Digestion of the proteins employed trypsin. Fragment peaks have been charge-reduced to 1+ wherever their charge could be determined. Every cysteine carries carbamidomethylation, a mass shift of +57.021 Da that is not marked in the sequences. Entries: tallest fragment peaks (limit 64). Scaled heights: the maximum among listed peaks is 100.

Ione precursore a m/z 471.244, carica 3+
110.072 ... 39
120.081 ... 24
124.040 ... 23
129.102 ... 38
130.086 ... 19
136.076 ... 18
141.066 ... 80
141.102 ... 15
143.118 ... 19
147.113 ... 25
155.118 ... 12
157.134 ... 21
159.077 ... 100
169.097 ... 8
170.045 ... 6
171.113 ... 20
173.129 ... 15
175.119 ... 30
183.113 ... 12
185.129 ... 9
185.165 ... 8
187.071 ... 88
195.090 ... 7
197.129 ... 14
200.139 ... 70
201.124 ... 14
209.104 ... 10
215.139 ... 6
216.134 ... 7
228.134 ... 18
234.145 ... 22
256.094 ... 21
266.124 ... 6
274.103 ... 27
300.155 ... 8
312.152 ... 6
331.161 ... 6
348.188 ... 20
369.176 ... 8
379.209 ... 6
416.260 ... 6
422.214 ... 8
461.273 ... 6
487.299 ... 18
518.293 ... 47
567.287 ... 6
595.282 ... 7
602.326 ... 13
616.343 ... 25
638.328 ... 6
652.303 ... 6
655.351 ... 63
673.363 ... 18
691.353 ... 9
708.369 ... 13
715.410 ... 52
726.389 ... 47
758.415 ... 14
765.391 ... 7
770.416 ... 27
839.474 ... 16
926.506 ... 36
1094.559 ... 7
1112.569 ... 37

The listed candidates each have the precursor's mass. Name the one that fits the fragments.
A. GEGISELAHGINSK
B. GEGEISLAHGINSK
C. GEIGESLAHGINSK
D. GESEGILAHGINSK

Choose C, GEIGESLAHGINSK.

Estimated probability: 99%
Marked peaks: [(159.077, "a2"), (187.071, "b2"), (200.139, "internal IN-CO"), (655.351, "y6"), (726.389, "y7"), (518.293, "y5"), (110.072, "imm(H)"), (129.102, "y1-H2O"), (1112.569, "y11"), (926.506, "y9"), (274.103, "internal GES"), (147.113, "y1"), (234.145, "y2"), (157.134, "internal LA-CO"), (256.094, "internal GES-H2O"), (171.113, "internal IG"), (348.188, "y3"), (130.086, "y1-NH3"), (143.118, "internal IG-CO"), (228.134, "internal IN"), (839.474, "y8"), (173.129, "internal SL-CO"), (201.124, "internal SL"), (183.113, "internal SL-H2O"), (209.104, "internal AH"), (185.129, "internal LA"), (300.155, "b3"), (422.214, "internal HGIN"), (1094.559, "y11-H2O"), (216.134, "y2-H2O"), (461.273, "y4"), (379.209, "internal LAHG"), (331.161, "y3-NH3"), (266.124, "internal AHG"), (638.328, "y6-NH3")]